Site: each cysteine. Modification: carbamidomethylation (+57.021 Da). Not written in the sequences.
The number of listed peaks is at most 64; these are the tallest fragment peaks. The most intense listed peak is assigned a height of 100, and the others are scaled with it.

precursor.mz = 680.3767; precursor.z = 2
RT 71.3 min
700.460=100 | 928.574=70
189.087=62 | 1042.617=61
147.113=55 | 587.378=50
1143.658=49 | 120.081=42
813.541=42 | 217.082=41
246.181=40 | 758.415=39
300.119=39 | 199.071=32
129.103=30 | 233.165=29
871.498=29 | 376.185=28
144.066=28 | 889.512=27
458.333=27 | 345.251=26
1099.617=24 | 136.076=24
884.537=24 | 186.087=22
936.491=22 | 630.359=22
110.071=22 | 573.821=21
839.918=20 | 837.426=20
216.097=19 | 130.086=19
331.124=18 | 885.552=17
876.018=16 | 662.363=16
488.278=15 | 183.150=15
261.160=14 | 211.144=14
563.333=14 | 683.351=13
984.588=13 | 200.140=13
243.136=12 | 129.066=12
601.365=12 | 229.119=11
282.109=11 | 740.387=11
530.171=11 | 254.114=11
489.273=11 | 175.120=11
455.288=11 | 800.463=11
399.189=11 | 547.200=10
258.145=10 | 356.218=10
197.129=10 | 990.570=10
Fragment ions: 129.103 = y1-H2O; 130.086 = y1-NH3; 147.113 = y1; 189.087 = a2; 199.071 = b2-H2O; 216.097 = TN internal; 217.082 = b2; 229.119 = DL internal; 243.136 = LE internal; 246.181 = y2; 300.119 = b3-H2O; 331.124 = TND internal; 345.251 = y3; 356.218 = LLE internal; 455.288 = LELV internal; 458.333 = y4; 530.171 = b5-NH3; 547.200 = b5; 563.333 = y10-H2O^2+; 587.378 = y5; 700.460 = y6; 813.541 = y7; 928.574 = y8; 1042.617 = y9; 1143.658 = y10
Proposed sequence: DTTNDLLELVVK - strong
Modifications: none
Elemental formula: C59H102N14O22
Calculated mass: 1358.7293 Da
Mass error: +7.0 ppm
Intensity explained: 54%
Bonds covered: 10 of 11
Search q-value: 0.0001
Observed mass: 1358.739 Da

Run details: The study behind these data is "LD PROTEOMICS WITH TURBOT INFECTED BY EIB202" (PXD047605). The sample derives from Scophthalmus maximus. Conditions of this sample: material: liver lipid droplets; time: 48 hours post-injection; treatment: PBS injection (control). For digestion, trypsin was used. Fragmentation: HCD; instrument: Q Exactive HF.